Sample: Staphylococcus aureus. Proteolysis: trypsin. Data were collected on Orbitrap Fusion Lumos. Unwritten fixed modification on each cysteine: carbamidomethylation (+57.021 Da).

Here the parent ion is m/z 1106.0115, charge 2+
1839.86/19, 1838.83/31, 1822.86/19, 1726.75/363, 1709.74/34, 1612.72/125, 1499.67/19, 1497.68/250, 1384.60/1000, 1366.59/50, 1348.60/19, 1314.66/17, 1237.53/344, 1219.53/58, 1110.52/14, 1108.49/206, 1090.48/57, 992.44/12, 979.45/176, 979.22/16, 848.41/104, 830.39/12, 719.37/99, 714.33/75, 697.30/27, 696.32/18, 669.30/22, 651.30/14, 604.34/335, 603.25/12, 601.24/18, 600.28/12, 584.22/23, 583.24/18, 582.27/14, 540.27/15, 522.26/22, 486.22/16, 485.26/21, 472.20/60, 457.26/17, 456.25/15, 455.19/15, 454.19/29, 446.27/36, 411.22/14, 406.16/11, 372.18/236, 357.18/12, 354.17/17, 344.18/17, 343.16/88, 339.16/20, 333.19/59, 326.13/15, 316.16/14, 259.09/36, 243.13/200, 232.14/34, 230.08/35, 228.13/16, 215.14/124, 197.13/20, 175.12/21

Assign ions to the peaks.
175.12 y1; 215.14 a2; 228.13 internal-IN; 230.08 internal-ND; 232.14 y2; 243.13 b2; 259.09 internal-EE; 316.16 y3-NH3; 333.19 y3; 339.16 internal-EIN-H2O; 343.16 internal-IND; 344.18 a3; 354.17 b3-H2O; 357.18 internal-EIN; 372.18 b3; 406.16 internal-FEE; 446.27 y4; 456.25 internal-INDI; 457.26 a4; 472.20 internal-EIND; 485.26 b4; 486.22 internal-EEIN; 582.27 b5-NH3; 604.34 y6; 696.32 b6-H2O; 697.30 b6-NH3; 714.33 b6; 719.37 y7; 848.41 y8; 979.45 y9; 1090.48 y10-H2O; 1108.49 y10; 1219.53 y11-H2O; 1237.53 y11; 1366.59 y12-H2O; 1384.60 y12; 1497.68 y13; 1612.72 y14; 1726.75 y15

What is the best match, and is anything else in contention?
1) LEEINDIFEEMEN(+0.98)GTITGR: almost certain